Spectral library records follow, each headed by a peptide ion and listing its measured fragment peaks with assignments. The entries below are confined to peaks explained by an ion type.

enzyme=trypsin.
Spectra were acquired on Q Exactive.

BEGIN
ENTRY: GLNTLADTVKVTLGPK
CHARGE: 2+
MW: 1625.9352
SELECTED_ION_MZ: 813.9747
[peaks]
143.118 (33.31) a(2)+
147.113 (9.75) y(1)+
171.112 (17.26) b(2)+
173.128 (13.42) TV-CO internal
185.128 (9.46) LA internal
197.129 (8.55) TL-H2O internal
198.086 (8.22) NT-H2O internal
201.123 (15.66) TV internal
215.139 (13.83) TL internal
216.098 (15.32) NT internal
244.165 (4.08) y(2)+
285.156 (3.79) b(3)+
301.186 (16.75) y(3)+
368.192 (22.91) b(4)-H2O+
386.201 (17.28) b(4)+
515.319 (20.97) y(5)+
614.392 (14.33) y(6)+
742.483 (16.41) y(7)+
942.596 (13.21) y(9)+
1057.620 (49.69) y(10)+
1128.660 (100.00) y(11)+
1241.737 (15.69) y(12)+
1342.794 (4.09) y(13)+
END
How sure: near certain